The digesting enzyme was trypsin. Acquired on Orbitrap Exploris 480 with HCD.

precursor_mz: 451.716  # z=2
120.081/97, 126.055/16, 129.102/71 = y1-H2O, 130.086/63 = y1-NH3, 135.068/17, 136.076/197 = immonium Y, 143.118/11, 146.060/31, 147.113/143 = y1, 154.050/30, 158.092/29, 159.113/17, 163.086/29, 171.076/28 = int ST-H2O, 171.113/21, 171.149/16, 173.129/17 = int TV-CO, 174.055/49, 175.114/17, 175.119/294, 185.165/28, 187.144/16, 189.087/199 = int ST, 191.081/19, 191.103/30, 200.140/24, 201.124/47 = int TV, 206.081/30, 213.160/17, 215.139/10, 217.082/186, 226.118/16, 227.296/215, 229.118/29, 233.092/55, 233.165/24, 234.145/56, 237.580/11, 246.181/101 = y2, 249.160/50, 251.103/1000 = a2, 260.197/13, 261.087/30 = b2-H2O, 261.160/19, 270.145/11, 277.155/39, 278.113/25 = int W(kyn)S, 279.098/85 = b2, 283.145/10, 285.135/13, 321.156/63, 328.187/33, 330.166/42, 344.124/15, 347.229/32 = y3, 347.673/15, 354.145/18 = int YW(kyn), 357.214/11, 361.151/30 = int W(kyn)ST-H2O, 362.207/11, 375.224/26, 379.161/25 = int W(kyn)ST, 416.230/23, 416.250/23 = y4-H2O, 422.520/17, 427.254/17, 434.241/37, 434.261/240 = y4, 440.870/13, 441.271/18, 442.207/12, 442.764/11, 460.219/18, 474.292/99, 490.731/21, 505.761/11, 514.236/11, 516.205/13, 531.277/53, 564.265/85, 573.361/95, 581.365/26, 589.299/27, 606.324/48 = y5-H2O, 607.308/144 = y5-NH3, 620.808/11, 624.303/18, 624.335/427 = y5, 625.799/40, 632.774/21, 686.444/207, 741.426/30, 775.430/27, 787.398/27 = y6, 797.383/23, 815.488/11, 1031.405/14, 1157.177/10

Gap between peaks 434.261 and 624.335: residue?
A difference of 190.074 is observed; it matches tryptophan (W) with oxidation to kynurenine, residue mass 190.074.

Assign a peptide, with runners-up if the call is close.
DYW(kyn)STVK
How sure: 90%

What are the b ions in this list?
b2.

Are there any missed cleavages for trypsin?
The peptide contains none.

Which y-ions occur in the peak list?
y1, y2, y3, y4, y5 and y6.

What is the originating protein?
Apolipoprotein C-III (APOC3, P02656), residues 72 to 78.